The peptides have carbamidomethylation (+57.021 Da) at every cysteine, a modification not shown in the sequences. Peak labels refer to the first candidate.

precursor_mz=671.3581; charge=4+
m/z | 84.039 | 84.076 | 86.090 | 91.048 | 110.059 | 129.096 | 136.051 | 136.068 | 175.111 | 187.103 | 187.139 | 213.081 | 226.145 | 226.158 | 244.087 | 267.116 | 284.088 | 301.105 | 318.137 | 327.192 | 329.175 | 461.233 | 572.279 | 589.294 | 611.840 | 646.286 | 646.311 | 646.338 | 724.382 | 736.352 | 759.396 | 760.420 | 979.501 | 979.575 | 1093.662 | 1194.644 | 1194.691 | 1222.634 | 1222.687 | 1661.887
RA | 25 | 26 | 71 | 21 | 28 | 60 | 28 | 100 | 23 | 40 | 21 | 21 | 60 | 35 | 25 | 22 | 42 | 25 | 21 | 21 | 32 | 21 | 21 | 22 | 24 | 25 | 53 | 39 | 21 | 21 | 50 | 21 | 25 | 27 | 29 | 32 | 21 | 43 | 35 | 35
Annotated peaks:
- y(4), 461.233
- y(5), 589.294
- y(6), 646.311
- y(7), 759.396
- b(14), 1661.887
Proposed peptide: DVPKPQEIREILNEYVIGQDQAK
Certainty: 60%

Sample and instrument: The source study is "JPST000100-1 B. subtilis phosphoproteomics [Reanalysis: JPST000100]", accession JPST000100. The biological source of the sample is Bacillus subtilis. Conditions of this sample: extract: phosphopeptide enrichment. Protease used: trypsin. The mass spectrometer used for acquisition was TripleTOF 5600.